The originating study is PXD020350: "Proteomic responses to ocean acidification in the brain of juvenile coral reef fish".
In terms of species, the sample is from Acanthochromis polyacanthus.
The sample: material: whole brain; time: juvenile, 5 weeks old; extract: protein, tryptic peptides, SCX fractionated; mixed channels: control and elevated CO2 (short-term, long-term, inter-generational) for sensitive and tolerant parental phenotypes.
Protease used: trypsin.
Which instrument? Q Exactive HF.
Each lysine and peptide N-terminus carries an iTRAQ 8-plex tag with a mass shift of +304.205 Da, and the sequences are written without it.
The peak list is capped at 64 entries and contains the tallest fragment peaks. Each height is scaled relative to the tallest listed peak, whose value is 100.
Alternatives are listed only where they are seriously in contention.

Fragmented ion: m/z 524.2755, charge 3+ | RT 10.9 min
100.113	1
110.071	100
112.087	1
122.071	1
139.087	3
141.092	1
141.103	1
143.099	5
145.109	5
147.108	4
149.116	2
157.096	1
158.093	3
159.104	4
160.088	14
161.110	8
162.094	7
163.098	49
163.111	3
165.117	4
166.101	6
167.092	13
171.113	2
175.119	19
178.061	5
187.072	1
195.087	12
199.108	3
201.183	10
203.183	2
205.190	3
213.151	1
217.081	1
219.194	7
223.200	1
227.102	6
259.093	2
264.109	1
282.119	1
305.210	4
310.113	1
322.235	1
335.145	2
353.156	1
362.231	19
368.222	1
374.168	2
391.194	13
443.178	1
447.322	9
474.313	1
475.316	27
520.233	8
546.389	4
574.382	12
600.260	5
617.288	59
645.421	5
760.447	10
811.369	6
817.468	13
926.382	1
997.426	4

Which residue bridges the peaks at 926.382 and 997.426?
Difference 71.044, in line with alanine (A) (residue mass 71.037).

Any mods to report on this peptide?
None to report.

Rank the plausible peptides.
GLVADGHPESER 99%

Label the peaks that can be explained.
110.07: imm(H)
112.09: imm(R-NH3)
158.09: y1-NH3
167.09: int GH-CO
171.11: int VA
175.12: y1
187.07: int AD
195.09: int GH
199.11: int PE-CO
217.08: int ES
227.10: int PE
305.21: intact tag
310.11: int DGH
362.23: b1
374.17: y3-NH3
391.19: y3
443.18: int PESE
447.32: a2
475.32: b2
520.23: y4
546.39: a3
574.38: b3
600.26: y5-NH3
617.29: y5
645.42: b4
760.45: b5
811.37: y7
817.47: b6
926.38: y8
997.43: y9

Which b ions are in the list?
b1, b2, b3, b4, b5 and b6.

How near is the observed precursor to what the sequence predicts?
The expected m/z is 524.2757, making the error -0.5 ppm.